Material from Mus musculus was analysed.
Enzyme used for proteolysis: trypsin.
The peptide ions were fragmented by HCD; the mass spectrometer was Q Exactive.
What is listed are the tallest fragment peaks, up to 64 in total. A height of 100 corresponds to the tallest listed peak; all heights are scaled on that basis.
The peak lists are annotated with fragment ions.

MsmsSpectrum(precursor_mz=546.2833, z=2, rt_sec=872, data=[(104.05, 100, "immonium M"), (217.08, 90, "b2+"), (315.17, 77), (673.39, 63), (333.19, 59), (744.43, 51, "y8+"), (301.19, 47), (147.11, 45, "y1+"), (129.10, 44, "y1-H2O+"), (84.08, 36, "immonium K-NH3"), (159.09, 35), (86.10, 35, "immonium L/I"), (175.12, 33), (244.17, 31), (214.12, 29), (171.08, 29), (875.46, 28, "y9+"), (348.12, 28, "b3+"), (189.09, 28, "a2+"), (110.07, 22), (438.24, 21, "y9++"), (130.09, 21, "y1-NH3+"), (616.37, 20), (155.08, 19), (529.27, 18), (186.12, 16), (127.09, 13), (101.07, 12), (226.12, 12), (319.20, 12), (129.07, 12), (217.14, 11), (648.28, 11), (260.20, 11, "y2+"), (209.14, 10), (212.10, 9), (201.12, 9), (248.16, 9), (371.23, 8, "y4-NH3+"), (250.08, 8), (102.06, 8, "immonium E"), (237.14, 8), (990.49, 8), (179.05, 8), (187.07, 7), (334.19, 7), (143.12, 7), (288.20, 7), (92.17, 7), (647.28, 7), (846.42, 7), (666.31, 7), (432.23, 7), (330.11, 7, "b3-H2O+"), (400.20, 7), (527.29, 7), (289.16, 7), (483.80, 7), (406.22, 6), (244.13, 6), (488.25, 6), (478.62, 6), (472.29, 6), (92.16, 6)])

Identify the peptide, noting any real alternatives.
SEMTPTGAGLK
How sure: 90%
Lower-ranked matches: n/a

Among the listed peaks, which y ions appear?
y1, y2, y8 and y9.

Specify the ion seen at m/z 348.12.
You are looking at b3+ at m/z 348.12, which corresponds to the first 3 residues (SEM), charge 1+.

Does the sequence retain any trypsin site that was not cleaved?
None present.